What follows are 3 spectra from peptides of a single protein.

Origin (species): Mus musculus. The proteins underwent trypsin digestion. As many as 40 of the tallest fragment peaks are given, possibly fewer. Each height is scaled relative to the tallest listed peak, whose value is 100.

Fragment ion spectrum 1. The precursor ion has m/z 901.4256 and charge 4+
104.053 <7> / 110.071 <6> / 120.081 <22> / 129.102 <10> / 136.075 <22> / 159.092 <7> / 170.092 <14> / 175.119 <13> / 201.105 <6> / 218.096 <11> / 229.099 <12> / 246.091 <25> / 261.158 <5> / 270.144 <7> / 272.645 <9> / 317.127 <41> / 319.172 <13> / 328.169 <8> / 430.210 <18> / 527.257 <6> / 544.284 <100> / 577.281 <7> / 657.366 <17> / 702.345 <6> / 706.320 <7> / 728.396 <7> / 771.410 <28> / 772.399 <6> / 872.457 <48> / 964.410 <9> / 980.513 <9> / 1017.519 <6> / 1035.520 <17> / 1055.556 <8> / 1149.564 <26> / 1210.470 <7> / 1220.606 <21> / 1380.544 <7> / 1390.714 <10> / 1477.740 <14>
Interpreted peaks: y1+ 175.119, y3+ 319.172, y5+ 544.284, y5++ 272.645, y6+ 657.366, y7+ 771.410, y8+ 872.457, y9+ 1035.520, y10+ 1149.564, y11+ 1220.606, y13+ 1390.714, y14+ 1477.740, b2+ 246.091, b3+ 317.127, b4+ 430.210, b5+ 577.281, b6+ 706.320, b8+ 964.410, b10+ 1210.470, y5-NH3+ 527.257, y9-H2O+ 1017.519, y19-NH3++ 980.513, b12-H2O+ 1380.544, a2+ 218.096, int(PM-CO) 201.105, int(PM) 229.099, int(LF) 261.158, int(PMV) 328.169, M immonium 104.053, F immonium 120.081, Y immonium 136.075
Best hit: NMALFEEEMDTSPMVSSLLSGLANYTNLPQGSR
Confidence: 0.99

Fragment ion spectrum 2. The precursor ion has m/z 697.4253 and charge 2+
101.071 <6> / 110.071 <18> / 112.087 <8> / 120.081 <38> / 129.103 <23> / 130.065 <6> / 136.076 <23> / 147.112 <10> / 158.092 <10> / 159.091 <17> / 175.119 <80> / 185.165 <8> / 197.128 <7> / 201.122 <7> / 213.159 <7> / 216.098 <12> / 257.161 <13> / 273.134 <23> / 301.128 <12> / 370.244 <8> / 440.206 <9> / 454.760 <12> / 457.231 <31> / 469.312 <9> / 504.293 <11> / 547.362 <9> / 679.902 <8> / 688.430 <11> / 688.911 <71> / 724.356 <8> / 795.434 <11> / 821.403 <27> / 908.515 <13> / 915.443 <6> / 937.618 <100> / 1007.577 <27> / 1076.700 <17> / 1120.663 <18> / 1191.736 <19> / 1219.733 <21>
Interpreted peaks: y1+ 175.119, y8+ 937.618, y8++ 469.312, y9++ 547.362, b2+ 301.128, b3+ 457.231, b6+ 795.434, b7+ 908.515, b7++ 454.760, b8+ 1007.577, b8++ 504.293, b9+ 1120.663, b10+ 1219.733, y1-NH3+ 158.092, y2-NH3+ 257.161, y3-NH3+ 370.244, y9-NH3+ 1076.700, b3-NH3+ 440.206, a2+ 273.134, a10+ 1191.736, precursor-NH3++ 688.911, int(LV-CO) 185.165, int(LV) 213.159, Q immonium 101.071, R-NH3 immonium 112.087, W immonium 159.091
Best hit: NWRPQLLVLVR
Confidence: 0.99

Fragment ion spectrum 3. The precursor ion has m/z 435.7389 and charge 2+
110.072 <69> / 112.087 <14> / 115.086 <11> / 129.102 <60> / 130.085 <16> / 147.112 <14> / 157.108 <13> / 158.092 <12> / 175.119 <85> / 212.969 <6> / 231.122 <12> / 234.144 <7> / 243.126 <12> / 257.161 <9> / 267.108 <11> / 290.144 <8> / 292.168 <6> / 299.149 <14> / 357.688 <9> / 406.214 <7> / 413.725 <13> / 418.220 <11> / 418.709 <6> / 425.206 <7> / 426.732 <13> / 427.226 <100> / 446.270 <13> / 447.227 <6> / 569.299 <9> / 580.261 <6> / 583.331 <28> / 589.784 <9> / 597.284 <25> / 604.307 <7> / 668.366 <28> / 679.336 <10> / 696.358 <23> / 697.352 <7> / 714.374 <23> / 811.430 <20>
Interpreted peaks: y1+ 175.119, y4+ 446.270, y5+ 583.331, y5++ 292.168, y6+ 714.374, y6++ 357.688, b3+ 425.206, b5+ 597.284, b5++ 299.149, b6+ 696.358, y1-H2O+ 157.108, y1-NH3+ 158.092, y2-NH3+ 257.161, b5-NH3+ 580.261, b5-H2O++ 290.144, b6-NH3+ 679.336, a5+ 569.299, a6+ 668.366, precursor-H2O++ 426.732, precursor-NH3++ 427.226, H immonium 110.072, R-NH3 immonium 112.087
Best hit: RMHTAVR
Confidence: 0.99

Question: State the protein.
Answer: Solute carrier family 12 member 5 (Slc12a5, Q91V14).

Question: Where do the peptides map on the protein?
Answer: NMALFEEEMDTSPMVSSLLSGLANYTNLPQGSR (67-99), NWRPQLLVLVR (692-702), RMHTAVR (1071-1077).

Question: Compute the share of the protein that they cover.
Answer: Coverage: 51 of 1138 residues, 4%.